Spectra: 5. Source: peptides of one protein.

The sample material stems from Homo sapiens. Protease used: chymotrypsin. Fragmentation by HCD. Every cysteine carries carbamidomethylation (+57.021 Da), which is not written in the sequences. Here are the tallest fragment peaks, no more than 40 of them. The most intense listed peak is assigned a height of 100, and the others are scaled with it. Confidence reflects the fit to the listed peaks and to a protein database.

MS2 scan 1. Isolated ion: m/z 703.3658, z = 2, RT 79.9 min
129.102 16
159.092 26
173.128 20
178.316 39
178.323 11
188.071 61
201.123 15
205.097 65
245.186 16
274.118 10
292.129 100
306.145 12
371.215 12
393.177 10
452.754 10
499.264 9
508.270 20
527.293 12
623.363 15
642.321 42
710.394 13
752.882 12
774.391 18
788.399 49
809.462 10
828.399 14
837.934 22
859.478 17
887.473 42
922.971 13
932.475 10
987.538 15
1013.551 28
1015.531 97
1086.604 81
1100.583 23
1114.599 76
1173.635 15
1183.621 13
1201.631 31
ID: TGFSPRQIQVSW
Confidence: confident, 99%
Interpreted peaks: 159.09 (immonium W) | 205.10 (y1) | 274.12 (y2-H2O) | 292.13 (y2) | 306.15 (b3) | 393.18 (b4) | 499.26 (b9-H2O^2+) | 508.27 (b9^2+) | 623.36 (int(PRQIQ)) | 774.39 (b7) | 859.48 (a8) | 887.47 (b8) | 987.54 (a9) | 1013.55 (y8) | 1015.53 (b9) | 1086.60 (a10) | 1100.58 (y9) | 1114.60 (b10) | 1173.64 (a11) | 1183.62 (b11-H2O) | 1201.63 (b11)

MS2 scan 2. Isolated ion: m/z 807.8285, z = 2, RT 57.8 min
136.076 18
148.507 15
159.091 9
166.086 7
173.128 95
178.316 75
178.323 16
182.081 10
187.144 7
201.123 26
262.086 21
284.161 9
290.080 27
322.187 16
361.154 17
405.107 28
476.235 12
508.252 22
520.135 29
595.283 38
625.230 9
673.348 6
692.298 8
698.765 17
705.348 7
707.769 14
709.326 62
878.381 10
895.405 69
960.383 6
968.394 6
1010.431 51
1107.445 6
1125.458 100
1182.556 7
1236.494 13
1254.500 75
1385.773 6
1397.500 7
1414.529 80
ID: SICEDDWNSGERF
Confidence: confident, 99%
Interpreted peaks: 159.09 (immonium W) | 166.09 (y1) | 173.13 (a2) | 201.12 (b2) | 262.09 (int(CE-CO)) | 290.08 (int(CE)) | 322.19 (y2) | 361.15 (b3) | 405.11 (int(CED)) | 508.25 (y4) | 520.14 (int(CEDD)) | 595.28 (y5) | 692.30 (y6-NH3) | 698.77 (y11-H2O^2+) | 707.77 (y11^2+) | 709.33 (y6) | 878.38 (y7-NH3) | 895.41 (y7) | 1010.43 (y8) | 1107.45 (y9-H2O) | 1125.46 (y9) | 1236.49 (y10-H2O) | 1254.50 (y10) | 1397.50 (y11-NH3) | 1414.53 (y11)

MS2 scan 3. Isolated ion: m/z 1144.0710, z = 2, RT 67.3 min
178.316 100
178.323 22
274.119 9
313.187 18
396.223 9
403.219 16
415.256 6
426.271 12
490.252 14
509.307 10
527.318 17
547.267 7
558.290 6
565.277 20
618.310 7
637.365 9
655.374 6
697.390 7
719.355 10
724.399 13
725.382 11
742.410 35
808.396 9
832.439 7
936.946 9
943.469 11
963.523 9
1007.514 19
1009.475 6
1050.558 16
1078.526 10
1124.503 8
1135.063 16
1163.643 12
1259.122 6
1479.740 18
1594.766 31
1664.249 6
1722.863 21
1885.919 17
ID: SWKYKN[Deamidated]NSDISSTRGFPSVL
Confidence: confident, 99%
Interpreted peaks: 274.12 (b2) | 415.26 (y4) | 547.27 (b4-H2O) | 565.28 (b4) | 808.40 (b6) | 936.95 (b16^2+) | 943.47 (y17^2+) | 963.52 (y9) | 1007.51 (y18^2+) | 1009.48 (b8) | 1050.56 (y10) | 1078.53 (b19^2+) | 1124.50 (b9) | 1135.06 (prec-H2O^2+) | 1163.64 (y11) | 1479.74 (y14) | 1594.77 (y15) | 1722.86 (y16) | 1885.92 (y17)

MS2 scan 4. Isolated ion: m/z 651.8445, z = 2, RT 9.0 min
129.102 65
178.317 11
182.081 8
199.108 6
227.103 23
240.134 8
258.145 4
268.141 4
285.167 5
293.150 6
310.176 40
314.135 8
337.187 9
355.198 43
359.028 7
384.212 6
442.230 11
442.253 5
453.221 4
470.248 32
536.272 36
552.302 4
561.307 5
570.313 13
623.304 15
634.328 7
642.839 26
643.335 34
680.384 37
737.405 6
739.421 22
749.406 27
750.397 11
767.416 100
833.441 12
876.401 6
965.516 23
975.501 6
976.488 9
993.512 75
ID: QRGQPLSPEKY
Confidence: confident, 99%
Interpreted peaks: 182.08 (y1) | 199.11 (int(PE-CO)) | 227.10 (int(PE)) | 240.13 (int(EK-H2O)) | 258.15 (int(EK)) | 268.14 (b2-NH3) | 285.17 (b2) | 293.15 (y2-NH3) | 310.18 (y2) | 314.14 (int(SPE)) | 337.19 (int(PEK-H2O)) | 355.20 (int(PEK)) | 384.21 (b7^2+) | 442.23 (int(SPEK)) | 442.25 (a4) | 453.22 (b4-NH3) | 470.25 (b4) | 536.27 (y4) | 552.30 (b10-H2O^2+) | 561.31 (b10^2+) | 623.30 (y5) | 642.84 (prec-H2O^2+) | 643.34 (prec-NH3^2+) | 680.38 (b6) | 739.42 (a7) | 749.41 (b7-H2O) | 750.40 (b7-NH3) | 767.42 (b7) | 833.44 (y7) | 965.52 (a9) | 975.50 (b9-H2O) | 976.49 (b9-NH3) | 993.51 (b9)

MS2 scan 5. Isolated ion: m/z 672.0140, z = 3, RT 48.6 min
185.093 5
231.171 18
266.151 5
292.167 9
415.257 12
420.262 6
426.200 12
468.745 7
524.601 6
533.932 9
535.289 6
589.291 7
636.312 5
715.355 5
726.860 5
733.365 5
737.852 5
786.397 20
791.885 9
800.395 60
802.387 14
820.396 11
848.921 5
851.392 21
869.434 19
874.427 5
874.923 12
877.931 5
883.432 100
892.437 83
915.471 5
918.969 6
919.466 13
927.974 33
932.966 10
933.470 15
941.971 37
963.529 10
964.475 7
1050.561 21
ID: KYKN[Deamidated]NSDISSTRGFPSVL
Confidence: probable, 85%
Next best: KYKNN[Deamidated]SDISSTRGFPSVL (unlikely, 10%)
Positional isomers that this scan does not fully resolve.
Interpreted peaks for the first candidate: 185.09 (int(PS)) | 231.17 (y2) | 292.17 (b2) | 415.26 (y4) | 420.26 (b3) | 426.20 (b7^2+) | 535.29 (b4) | 726.86 (b13^2+) | 791.89 (b14-NH3^2+) | 800.40 (b14^2+) | 848.92 (b15^2+) | 851.39 (b7) | 883.43 (b16-H2O^2+) | 892.44 (b16^2+) | 932.97 (b17-H2O^2+) | 933.47 (b17-H2O^2+ 13C) | 941.97 (b17^2+) | 963.53 (y9) | 964.48 (b8) | 1050.56 (y10)

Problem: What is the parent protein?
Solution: Immunoglobulin heavy constant mu (IGHM, P01871).

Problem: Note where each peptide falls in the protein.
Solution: SWKYKNNSDISSTRGFPSVL (41-60), KYKNNSDISSTRGFPSVL (43-60), TGFSPRQIQVSW (137-148), SICEDDWNSGERF (289-301), QRGQPLSPEKY (367-377).

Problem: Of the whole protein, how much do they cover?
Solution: The peptides include 56 of the 474 residues of the protein (12%).